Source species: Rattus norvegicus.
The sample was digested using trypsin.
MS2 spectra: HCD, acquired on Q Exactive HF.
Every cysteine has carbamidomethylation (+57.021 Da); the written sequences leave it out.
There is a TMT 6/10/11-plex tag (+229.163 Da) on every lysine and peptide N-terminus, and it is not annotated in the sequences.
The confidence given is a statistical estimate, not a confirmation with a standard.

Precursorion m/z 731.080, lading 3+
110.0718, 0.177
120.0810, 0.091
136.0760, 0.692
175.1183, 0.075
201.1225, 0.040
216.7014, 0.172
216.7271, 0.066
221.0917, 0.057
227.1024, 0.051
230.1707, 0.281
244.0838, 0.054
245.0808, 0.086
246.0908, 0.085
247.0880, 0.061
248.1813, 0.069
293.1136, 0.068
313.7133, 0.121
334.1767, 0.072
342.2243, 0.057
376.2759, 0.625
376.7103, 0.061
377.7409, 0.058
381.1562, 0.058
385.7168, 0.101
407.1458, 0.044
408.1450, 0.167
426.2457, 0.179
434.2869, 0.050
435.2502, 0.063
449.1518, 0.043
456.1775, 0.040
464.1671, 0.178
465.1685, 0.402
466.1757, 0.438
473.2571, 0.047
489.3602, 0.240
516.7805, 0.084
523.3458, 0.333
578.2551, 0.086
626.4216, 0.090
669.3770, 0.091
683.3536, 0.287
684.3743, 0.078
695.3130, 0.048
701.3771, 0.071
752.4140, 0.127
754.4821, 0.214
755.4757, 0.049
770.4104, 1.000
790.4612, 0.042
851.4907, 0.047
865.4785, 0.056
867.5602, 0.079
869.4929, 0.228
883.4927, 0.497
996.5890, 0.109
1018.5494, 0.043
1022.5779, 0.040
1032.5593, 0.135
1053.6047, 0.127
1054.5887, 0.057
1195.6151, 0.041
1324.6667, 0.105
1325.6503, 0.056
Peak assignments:
  376.2759 y1
  489.3602 y2
  626.4216 y3
  313.7133 y3^2
  342.2243 y4^2
  754.4821 y5
  377.7409 y5^2
  867.5602 y6
  434.2869 y6^2
  473.2571 b3
  669.3770 b5
  869.4929 b7
  1032.5593 b8
  1195.6151 b9
  1324.6667 b10
  752.4140 b6-18
  851.4907 b7-18
  201.1225 internal-VT
  293.1136 internal-YE
  456.1775 internal-YYE
  110.0718 Imm-H
  136.0760 Imm-Y
  230.1707 tag ion
Proposed sequence: DAGPVTVYYEIAGHLK (confident)
Modifications: only the fixed ones | Molecular formula: C96[13C]8H161N21[15N]2O28 | Monoisotopic mass: 2190.2090 Da | Backbone bonds with an ion: 11 of 15 | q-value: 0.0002 | Protein's organism: Rattus norvegicus | Order not fixed by the main ion series: D1-G3, P4-V5, T6-V7